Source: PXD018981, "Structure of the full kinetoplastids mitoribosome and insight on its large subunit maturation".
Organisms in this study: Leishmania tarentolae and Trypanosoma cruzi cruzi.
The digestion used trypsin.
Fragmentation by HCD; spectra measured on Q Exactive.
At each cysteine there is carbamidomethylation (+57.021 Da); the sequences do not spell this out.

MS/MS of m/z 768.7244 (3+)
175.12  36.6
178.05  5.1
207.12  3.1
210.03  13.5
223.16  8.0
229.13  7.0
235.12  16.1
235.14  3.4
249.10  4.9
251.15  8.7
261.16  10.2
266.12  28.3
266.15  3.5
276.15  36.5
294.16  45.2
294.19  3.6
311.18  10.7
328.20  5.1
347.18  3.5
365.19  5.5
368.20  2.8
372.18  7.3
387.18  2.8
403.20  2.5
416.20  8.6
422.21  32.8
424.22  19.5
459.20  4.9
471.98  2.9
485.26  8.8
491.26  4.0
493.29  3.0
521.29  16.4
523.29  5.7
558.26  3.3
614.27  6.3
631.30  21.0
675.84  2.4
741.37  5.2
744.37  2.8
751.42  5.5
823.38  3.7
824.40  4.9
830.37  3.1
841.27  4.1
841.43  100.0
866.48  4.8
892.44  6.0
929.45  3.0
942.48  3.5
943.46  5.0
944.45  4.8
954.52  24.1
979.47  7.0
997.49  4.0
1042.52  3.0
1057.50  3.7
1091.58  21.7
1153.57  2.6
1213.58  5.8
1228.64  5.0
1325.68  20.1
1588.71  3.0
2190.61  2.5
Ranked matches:
1) GVHQVGYTHPHHLPIPCAQR (99%)
Error: +0.8 ppm
Matched intensity: 73%
From protein: Uncharacterized protein (LtaPh_2701800, A0A640KK98)
Position in protein: 9-28
Measured neutral mass: 2303.151 Da
Cleavage: one end was not made by the enzyme
Order taken from the database: G1-H3, G6-Y7, T8-H9, P14-I15, P16-Q19
Peaks accounted for:
841.43 → y7
294.16 → b3
175.12 → y1
276.15 → b3-H2O
422.21 → b4
266.12 → HQ internal
954.52 → y8
1091.58 → y9
631.30 → y5
1325.68 → y11
521.29 → b5
235.12 → HP internal
485.26 → PHHL internal
251.15 → HL internal
223.16 → HL-CO internal
372.18 → HPH internal
979.47 → b9
614.27 → y5-NH3
892.44 → y15 2+
1213.58 → b11
365.19 → VHQ internal
741.37 → b7
1228.64 → y10
459.20 → GYTH internal
824.40 → b8-H2O
997.49 → y17-NH3 2+
207.12 → HP-CO internal
493.29 → a5